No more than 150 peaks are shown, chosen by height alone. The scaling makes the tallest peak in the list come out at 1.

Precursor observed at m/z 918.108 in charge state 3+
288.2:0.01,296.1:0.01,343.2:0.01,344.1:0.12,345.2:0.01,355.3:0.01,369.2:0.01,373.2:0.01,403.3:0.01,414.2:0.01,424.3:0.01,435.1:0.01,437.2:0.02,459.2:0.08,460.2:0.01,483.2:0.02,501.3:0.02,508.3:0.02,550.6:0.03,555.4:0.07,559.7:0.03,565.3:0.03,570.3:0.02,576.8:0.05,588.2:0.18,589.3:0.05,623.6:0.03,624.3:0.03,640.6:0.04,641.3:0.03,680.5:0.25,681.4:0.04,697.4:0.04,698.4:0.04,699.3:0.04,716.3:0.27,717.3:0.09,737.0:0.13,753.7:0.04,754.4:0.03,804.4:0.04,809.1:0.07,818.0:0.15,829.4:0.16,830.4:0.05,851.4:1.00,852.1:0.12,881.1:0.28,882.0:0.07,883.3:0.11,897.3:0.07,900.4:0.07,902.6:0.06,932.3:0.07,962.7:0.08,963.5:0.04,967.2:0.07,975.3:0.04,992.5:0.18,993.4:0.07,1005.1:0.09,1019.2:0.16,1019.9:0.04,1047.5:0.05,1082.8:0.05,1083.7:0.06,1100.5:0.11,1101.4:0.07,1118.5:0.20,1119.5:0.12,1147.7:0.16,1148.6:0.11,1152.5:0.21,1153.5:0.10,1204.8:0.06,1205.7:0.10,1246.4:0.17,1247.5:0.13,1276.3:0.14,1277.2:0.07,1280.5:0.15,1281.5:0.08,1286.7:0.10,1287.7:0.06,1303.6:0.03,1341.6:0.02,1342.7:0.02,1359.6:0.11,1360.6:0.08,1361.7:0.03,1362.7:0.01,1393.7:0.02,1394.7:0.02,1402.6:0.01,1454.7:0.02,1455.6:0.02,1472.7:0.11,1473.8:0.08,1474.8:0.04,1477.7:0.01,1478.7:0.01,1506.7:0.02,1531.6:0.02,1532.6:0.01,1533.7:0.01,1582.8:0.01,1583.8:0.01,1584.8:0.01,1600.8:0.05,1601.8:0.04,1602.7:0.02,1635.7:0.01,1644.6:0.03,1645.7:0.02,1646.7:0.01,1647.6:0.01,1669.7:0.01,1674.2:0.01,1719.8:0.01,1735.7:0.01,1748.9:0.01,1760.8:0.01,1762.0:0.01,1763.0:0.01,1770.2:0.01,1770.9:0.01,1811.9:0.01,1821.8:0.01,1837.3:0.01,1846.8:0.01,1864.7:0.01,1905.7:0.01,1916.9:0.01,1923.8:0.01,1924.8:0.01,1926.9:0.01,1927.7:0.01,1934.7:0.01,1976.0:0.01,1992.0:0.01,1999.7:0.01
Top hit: FLGLDEEQSVQLLQC[Carbamidomethyl]YLQEDYR[Label:13C(6)]
Probability: 0.99
Close rivals: none in contention
Modifications: carbamidomethylation on C15 and a heavy SILAC label on R22
Molecular formula: C115[13C]6H184N30O41S
Intensity explained: 56%
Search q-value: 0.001
Protein match: Nucleoporin NUP188 (NUP188, Q5SRE5)
Protein positions: 81-102
Protein's organism: Homo sapiens
Precursor neutral mass: 2751.302 Da
Interpreted peaks: y2 (344.1) | y3 (459.2) | y3 isotope (460.2) | y8²⁺ (576.8) | y4 (588.2) | y4 isotope (589.3) | b12²⁺ (680.5) | y10²⁺ (697.4) | y5-H2O (698.4) | y5 (716.3) | y5 isotope (717.3) | b13²⁺ (737.0) | b7 (804.4) | y12²⁺ (818.0) | y6 (829.4) | y6 isotope (830.4) | b15²⁺ (881.1) | b8 (932.3) | b16²⁺ (962.7) | y7 (992.5) | y7 isotope (993.4) | b17²⁺ (1019.2) | b10-H2O (1100.5) | b10 (1118.5) | b10 isotope (1119.5) | b19²⁺ (1147.7) | y8 (1152.5) | y8 isotope (1153.5) | y20²⁺ or b11 (1246.4) | y9 (1280.5) | y9 isotope (1281.5) | b21²⁺ (1286.7) | y21²⁺ (1303.6) | b12-H2O (1341.6) | b12-NH3 (1342.7) | b12 (1359.6) | b12 isotope (1360.6) | y10 (1393.7) | y10 isotope (1394.7) | b13-NH3 (1455.6) | b13 (1472.7) | b13 isotope (1473.8) | y11 (1506.7) | b14 (1600.8) | b14 isotope (1601.8) | b15 (1760.8) | b15 isotope (1762.0) | b16 (1923.8) | b16 isotope (1924.8)

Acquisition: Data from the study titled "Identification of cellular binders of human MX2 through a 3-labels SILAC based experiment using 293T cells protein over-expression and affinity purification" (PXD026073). Sample species: Homo sapiens. SILAC-labelled 293T cells transfected with tagged constructs; streptavidin affinity purification; pooled samples on SDS-PAGE, in-gel trypsin digestion; nanoLC C18 reversed phase, Orbitrap Velos Pro, data-dependent Top20 CID. Experimental condition: strain: 293T; material: cell lysate; extract: streptavidin affinity purification. Protease used: trypsin. Instrument used: LTQ Orbitrap Velos. Fragment tolerance: 0.5 m/z.